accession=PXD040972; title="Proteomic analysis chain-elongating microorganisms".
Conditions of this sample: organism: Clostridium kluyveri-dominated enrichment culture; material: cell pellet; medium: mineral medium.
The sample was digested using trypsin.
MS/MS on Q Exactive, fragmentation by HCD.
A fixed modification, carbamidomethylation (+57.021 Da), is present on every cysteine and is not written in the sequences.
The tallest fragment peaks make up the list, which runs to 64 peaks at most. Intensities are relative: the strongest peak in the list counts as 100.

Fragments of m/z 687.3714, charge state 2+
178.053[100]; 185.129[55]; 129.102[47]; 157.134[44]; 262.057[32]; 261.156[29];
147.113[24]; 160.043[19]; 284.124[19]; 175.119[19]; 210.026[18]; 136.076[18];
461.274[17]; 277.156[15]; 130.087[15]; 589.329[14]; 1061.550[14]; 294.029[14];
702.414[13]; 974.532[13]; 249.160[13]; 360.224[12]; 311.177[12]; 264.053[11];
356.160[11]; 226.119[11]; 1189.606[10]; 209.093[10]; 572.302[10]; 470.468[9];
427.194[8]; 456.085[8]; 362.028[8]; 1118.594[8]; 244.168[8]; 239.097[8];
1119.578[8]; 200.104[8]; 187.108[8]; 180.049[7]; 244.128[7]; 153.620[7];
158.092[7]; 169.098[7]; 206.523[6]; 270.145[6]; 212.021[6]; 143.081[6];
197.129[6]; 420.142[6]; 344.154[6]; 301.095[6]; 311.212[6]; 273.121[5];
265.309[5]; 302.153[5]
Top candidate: IAAGSGTNIQTVNK
Estimated confidence: 0.99
Mods: none; Calculated mass: 1372.7310 Da; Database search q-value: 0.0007; Order not shown by the fragments: I1-A2, G6-N8
Explained peaks:
- y1, 147.113
- y2, 261.156
- y3, 360.224
- y4, 461.274
- y5, 589.329
- y6, 702.414
- y9, 974.532
- y10, 1061.550
- y11, 1118.594
- y12, 1189.606
- b2, 185.129
- y1-H2O, 129.102
- y1-NH3, 130.087
- y2-NH3, 244.128
- y5-NH3, 572.302
- a2, 157.134
- internal AAG, 200.104
- internal GTN, 273.121